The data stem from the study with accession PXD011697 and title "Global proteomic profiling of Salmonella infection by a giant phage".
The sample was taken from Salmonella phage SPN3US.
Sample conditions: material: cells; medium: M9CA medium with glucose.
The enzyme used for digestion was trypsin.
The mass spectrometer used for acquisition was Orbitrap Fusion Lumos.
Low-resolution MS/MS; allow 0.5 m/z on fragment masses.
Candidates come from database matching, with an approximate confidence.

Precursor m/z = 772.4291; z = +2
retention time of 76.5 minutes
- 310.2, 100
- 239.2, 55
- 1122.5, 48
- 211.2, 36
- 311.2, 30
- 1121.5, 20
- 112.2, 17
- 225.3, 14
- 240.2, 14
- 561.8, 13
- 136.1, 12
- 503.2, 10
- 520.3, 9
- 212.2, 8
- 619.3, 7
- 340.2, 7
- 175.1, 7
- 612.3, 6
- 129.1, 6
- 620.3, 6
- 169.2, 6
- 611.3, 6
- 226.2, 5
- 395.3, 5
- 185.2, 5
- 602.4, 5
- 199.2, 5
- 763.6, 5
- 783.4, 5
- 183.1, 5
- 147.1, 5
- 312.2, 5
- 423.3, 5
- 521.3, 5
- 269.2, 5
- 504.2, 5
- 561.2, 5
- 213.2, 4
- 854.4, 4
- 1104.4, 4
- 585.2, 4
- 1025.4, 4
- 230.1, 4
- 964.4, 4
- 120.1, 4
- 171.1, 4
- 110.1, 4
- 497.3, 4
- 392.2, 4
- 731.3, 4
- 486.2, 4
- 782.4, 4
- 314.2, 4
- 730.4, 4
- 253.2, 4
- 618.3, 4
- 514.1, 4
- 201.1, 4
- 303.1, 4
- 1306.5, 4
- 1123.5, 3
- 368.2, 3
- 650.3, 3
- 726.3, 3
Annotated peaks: 147.1 [y1 +K], 392.2 [y4 +TGS], 619.3 [y6 +VQ], 782.4 [y7 +Y], 1121.5 [y11], 561.2 [y11(2+)], 239.2 [b2 +(+26)-VL], 310.2 [b3 +A], 423.3 [b4 +L], 129.1 [y1-H2O], 503.2 [y5-NH3], 602.4 [y6-NH3], 1104.4 [y11-NH3], 211.2 [a2], 395.3 [a4], 520.3 [y5 or b5], 136.1 [Y immonium]
Interpretation: (+26)-VLALPGNAYVQTGSK
Probability: 0.90
Mods: an acetaldehyde adduct on the N-terminus
Theoretical neutral mass: 1542.8406 Da
Mass error: +2.0 ppm
Matched intensity: 47%
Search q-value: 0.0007
Protein match: Uncharacterized protein (SPN3US_0053, G5DEE6)
Taxon: Salmonella phage
Observed mass: 1542.844 Da